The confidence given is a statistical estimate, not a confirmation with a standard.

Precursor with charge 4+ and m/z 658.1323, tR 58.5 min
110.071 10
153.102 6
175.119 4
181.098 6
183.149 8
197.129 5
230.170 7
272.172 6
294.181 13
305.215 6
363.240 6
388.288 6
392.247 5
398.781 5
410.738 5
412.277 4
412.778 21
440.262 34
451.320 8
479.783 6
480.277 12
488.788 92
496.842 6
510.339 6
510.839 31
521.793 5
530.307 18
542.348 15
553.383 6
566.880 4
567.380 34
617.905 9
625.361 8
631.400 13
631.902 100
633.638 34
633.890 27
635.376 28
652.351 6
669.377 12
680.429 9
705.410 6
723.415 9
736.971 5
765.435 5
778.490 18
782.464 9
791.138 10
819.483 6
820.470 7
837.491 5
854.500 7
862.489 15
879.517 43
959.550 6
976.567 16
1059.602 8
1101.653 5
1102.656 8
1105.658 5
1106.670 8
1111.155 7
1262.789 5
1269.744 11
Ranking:
- [TMTpro]-SK[TMTpro]PVLEPLT[Phospho]PPLGSPRPR (99%)
Modifications: a TMTpro tag on the N-terminus, a TMTpro tag on K2 and phosphorylation on T9 | Molecular formula: C104[13C]14H200N27[15N]4O33P | Theoretical neutral mass: 2628.5014 Da | Intensity explained: 73% | Bonds covered: 13 of 17 | Protein match: Pleckstrin homology domain-containing family G member 2 (PLEKHG2, Q9H7P9) | Position in protein: 437-454 | Taxon: Homo sapiens | Neutral mass: 2628.500 Da | Order not fixed by the main ion series: P3-V4, G13-R16
Identified fragments: b6++ (631.90) | y9++ (488.79) | y8 (879.52) | p-H3PO4++++ (633.64) | b5++ (567.38) | y8++ (440.26) | b4++ (510.84) | y12-H3PO4++ (635.38) | p-H3PO4++++ isotope (633.89) | b2++ (412.78) | y10-H3PO4++ (530.31) | b9-H3PO4++ (778.49) | y9 (976.57) | y8-NH3 (862.49) | y6 (669.38) | y9-NH3++ (480.28) | y12-H3PO4 (1269.74) | b7++ (680.43) | y7 (782.46) | y10-H3PO4 (1059.60) | y16-H3PO4++ (854.50) | whole tag (305.22) | y6-NH3 (652.35) | y9-H2O++ (479.78) | y9-NH3 (959.55) | y2 (272.17) | b8++ (736.97) | y7-NH3 (765.44) | b1 (392.25) | b6 (1262.79) | PV internal (197.13) | y1 (175.12)

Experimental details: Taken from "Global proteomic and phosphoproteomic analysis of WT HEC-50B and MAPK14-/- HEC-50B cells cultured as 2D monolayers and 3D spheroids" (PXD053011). The specimen is from Homo sapiens. Experimental condition: strain: HEC-50B; material: cells; time: 12 days culture; extract: phosphopeptides (Fe-NTA enrichment); mixed conditions: wild type and MAPK14 knockout, 2D monolayer and 3D spheroid; fraction: 2. Protease: trypsin. Instrument: Orbitrap Exploris 480; fragmentation: HCD.